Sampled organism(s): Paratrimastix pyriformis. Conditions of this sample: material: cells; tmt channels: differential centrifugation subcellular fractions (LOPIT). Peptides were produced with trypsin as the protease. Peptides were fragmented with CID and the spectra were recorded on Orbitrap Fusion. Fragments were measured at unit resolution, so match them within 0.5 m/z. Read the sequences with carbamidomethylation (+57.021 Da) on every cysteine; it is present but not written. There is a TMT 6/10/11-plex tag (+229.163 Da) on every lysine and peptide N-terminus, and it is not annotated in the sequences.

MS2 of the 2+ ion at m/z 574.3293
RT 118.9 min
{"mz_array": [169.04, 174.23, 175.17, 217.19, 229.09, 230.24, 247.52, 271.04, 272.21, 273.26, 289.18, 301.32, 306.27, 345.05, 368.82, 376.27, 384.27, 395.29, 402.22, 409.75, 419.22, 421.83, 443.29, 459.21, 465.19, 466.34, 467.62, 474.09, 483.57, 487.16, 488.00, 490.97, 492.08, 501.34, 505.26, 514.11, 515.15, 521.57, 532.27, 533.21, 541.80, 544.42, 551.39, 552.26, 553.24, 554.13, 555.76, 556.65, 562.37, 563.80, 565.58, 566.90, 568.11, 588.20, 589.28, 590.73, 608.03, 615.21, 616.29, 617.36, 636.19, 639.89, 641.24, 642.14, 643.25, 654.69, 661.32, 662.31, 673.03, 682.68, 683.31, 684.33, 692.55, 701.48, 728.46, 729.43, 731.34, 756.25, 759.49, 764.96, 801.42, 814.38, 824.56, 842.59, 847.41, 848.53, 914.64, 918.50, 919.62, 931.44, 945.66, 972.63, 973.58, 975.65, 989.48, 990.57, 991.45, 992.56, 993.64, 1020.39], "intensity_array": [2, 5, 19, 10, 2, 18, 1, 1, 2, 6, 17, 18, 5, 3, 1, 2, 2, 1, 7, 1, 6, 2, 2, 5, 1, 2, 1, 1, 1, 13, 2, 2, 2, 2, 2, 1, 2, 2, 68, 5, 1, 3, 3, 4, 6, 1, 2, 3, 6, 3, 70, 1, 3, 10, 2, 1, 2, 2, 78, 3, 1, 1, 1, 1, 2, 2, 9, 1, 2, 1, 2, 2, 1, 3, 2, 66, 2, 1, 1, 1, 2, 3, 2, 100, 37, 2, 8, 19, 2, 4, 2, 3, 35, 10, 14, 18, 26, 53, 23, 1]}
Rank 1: AWELLMR
Probability correct: 0.99
Next best: none
Chemical formula: C50[13C]4H87N12[15N]O12S | Intensity explained: 64% | Measured neutral mass: 1146.644 Da
Fragment matches: 175.17 y1+ | 306.27 y2+ | 419.22 y3+ | 532.27 y4+ | 661.32 y5+ | 847.41 y6+ | 301.32 b1+ | 487.16 b2+ | 616.29 b3+ | 729.43 b4+ | 842.59 b5+ | 973.58 b6+ | 289.18 y2-NH3+ | 402.22 y3-NH3+ | 643.25 y5-H2O+ | 824.56 b5-H2O+ | 273.26 a1+ | 459.21 a2+ | 588.20 a3+ | 701.48 a4+ | 565.58 p-H2O++ | 488.00 b2+ 13C | 533.21 y4+ 13C | 617.36 b3+ 13C | 662.31 y5+ 13C | 848.53 y6+ 13C